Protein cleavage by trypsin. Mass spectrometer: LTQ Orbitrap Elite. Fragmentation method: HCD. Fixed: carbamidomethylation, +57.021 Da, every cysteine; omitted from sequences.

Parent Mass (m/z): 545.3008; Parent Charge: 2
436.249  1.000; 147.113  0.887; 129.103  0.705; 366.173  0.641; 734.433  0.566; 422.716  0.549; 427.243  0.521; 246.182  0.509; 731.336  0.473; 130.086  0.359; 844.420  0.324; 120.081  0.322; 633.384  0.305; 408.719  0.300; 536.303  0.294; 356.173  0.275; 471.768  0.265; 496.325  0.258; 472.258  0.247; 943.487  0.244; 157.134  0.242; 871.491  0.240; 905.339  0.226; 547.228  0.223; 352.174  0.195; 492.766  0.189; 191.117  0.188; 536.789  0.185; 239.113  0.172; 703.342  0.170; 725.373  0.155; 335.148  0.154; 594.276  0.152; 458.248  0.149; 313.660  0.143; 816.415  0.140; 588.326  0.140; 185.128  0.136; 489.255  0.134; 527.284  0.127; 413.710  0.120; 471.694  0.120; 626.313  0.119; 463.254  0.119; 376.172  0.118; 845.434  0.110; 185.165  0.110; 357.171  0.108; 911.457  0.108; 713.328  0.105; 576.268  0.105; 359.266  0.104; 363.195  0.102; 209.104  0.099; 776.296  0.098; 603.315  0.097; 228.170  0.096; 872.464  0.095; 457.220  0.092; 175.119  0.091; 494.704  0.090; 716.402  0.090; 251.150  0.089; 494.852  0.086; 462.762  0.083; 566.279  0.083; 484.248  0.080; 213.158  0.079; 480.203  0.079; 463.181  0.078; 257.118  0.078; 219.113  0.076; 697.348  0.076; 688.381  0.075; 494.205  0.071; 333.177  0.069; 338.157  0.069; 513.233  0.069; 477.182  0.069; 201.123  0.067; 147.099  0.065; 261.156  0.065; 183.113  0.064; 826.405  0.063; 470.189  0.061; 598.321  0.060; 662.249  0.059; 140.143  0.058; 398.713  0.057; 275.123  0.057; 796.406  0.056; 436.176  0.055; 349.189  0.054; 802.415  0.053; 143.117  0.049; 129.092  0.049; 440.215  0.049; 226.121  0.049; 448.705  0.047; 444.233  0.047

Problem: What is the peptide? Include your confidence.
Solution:
1. FAHTHHLVK [near certain, 99%]

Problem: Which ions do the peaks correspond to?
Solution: 120.081: immonium F; 129.103: y1-H2O; 130.086: y1-NH3; 147.113: y1; 185.165: int(LV-CO); 191.117: a2; 209.104: int(AH); 213.158: int(LV); 219.113: b2; 228.170: y2-H2O; 239.113: int(HT); 246.182: y2; 251.150: int(HL); 275.123: int(HH); 356.173: b3; 357.171: b6-H2O++; 359.266: y3; 366.173: b6++; 376.172: int(HTH); 413.710: b7-H2O++; 422.716: b7++; 427.243: y7-H2O++; 436.249: y7++; 457.220: b4; 462.762: y8-H2O++; 463.254: y8-NH3++; 471.768: y8++; 489.255: int(THHL); 496.325: y4; 513.233: int(HTHH); 536.789: parent-NH3++; 576.268: b5-H2O; 594.276: b5; 633.384: y5; 703.342: a6; 713.328: b6-H2O; 731.336: b6; 734.433: y6; 826.405: b7-H2O; 844.420: b7; 871.491: y7; 943.487: b8

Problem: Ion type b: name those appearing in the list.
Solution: b2, b3, b4, b5, b6, b7 and b8.

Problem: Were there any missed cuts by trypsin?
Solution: No site was missed.

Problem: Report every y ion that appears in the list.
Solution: y1, y2, y3, y4, y5, y6, y7 and y8.